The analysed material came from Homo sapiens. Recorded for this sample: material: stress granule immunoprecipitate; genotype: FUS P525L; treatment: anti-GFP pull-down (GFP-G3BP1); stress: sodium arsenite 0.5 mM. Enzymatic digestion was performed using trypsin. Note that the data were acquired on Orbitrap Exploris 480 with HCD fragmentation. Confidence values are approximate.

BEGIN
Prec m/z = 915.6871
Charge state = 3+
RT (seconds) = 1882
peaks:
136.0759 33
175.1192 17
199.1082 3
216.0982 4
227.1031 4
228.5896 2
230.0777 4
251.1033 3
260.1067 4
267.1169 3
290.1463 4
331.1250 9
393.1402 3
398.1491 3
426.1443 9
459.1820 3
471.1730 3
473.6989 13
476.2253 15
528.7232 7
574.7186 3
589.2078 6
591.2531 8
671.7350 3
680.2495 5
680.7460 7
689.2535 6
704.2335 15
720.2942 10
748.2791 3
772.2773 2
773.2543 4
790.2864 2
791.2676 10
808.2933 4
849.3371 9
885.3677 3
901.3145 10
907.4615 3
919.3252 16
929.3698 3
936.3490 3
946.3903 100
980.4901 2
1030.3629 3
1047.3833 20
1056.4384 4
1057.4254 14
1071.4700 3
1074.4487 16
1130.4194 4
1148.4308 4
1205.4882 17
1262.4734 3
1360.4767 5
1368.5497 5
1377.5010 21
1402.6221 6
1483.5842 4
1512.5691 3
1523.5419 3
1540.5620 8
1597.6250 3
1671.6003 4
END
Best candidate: (+42.01)-MDHYDSQQTNDYMQPEEDWDR
Confidence: 0.99
Also possible: none in contention
Modifications: acetylation on the N-terminus; Molecular formula: C114H157N31O45S2; Monoisotopic mass: 2744.0391 Da; Intensity explained: 92%; Protein: Alpha-actinin-1 (ACTN1, P12814); Precursor neutral mass: 2744.039 Da
Matched peaks: 175.1192 [y1], 290.1463 [y2], 476.2253 [y3], 591.2531 [y4], 720.2942 [y5], 849.3371 [y6], 946.3903 [y7], 473.6989 [y7++], 1074.4487 [y8], 1205.4882 [y9], 1368.5497 [y10], 1483.5842 [y11], 1597.6250 [y12], 426.1443 [b3], 589.2078 [b4], 704.2335 [b5], 791.2676 [b6], 919.3252 [b7], 1047.3833 [b8], 1148.4308 [b9], 574.7186 [b9++], 1262.4734 [b10], 1377.5010 [b11], 689.2535 [b11++], 1540.5620 [b12], 1671.6003 [b13], 929.3698 [y7-NH3], 1056.4384 [y8-H2O], 1057.4254 [y8-NH3], 528.7232 [y8-H2O++], 773.2543 [b6-H2O], 901.3145 [b7-H2O], 1030.3629 [b8-NH3], 1130.4194 [b9-H2O], 1360.4767 [b11-NH3], 680.2495 [b11-H2O++], 680.7460 [b11-NH3++], 1523.5419 [b12-NH3], 398.1491 [a3], 1512.5691 [a12], 199.1082 [internal-PE-CO], 216.0982 [internal-SQ], 227.1031 [internal-PE], 230.0777 [internal-ND], 260.1067 [internal-MQ], 331.1250 [internal-DSQ], 393.1402 [internal-NDY], 459.1820 [internal-DSQQ], 471.1730 [internal-PEED], 772.2773 [internal-PEEDWD], 136.0759 [Y immonium]